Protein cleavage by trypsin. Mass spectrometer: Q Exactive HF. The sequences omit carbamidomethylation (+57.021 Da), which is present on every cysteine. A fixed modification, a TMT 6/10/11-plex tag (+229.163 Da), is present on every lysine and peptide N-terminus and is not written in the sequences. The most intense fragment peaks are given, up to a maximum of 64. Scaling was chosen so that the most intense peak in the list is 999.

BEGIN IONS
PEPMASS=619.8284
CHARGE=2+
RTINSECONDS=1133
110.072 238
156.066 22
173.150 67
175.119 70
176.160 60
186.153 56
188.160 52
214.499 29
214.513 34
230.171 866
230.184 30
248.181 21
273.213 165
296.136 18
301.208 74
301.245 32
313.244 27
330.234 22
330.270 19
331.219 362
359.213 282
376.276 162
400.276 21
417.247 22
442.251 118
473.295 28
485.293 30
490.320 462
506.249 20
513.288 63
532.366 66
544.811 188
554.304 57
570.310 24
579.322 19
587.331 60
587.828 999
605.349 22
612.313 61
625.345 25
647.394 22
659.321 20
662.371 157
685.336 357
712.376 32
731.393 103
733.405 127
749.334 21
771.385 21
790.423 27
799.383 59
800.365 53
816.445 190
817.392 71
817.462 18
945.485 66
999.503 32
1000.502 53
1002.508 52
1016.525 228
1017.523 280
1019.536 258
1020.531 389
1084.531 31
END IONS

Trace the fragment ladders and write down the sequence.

The 2+ precursor ion, m/z 619.8284, has neutral mass 1237.642 Da.

We read the y series from the C-terminus, starting from water plus a proton (19.018):
y1 376.276: +357.258 = K(+229.16)
y2 490.320: +114.044 = N
y3 605.349: +115.029 = D
y4 662.371: +57.022 = G
y5 733.405: +71.034 = A
Last y ion to MH+: 505.24 = a gap consistent with E + M(+15.99), after taking off the terminal +229.16

b ions in order from the N-terminus, measured from a proton (1.007):
b1 359.213: +358.206 = E with the terminal +229.16
b2 506.249: +147.036 = M(+15.99)
b? 749.334: +243.085 = a gap consistent with D + Q, or E + N, or G + W
From the last b ion to the whole peptide (MH+ - H2O): 471.30 = a gap consistent with K(+229.16) + N

The matching peptide is EM(+15.99)AGDNK; 1237.638 Da is its calculated mass.

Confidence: 99%
Peak labels: 230.17 [cleaved tag] | 331.22 [a(1)+] | 359.21 [b(1)+] | 376.28 [y(1)+] | 442.25 [b(2)-CH4SO+] | 473.30 [y(2)-NH3+] | 490.32 [y(2)+] | 506.25 [b(2)+] | 513.29 [b(3)-CH4SO+] | 570.31 [b(4)-CH4SO+] | 587.33 [y(3)-H2O+] | 587.83 [precursor-CH4SO++] | 605.35 [y(3)+] | 662.37 [y(4)+] | 685.34 [b(5)-CH4SO+] | 733.41 [y(5)+] | 749.33 [b(5)+] | 799.38 [b(6)-CH4SO+] | 816.45 [y(6)-CH4SO+]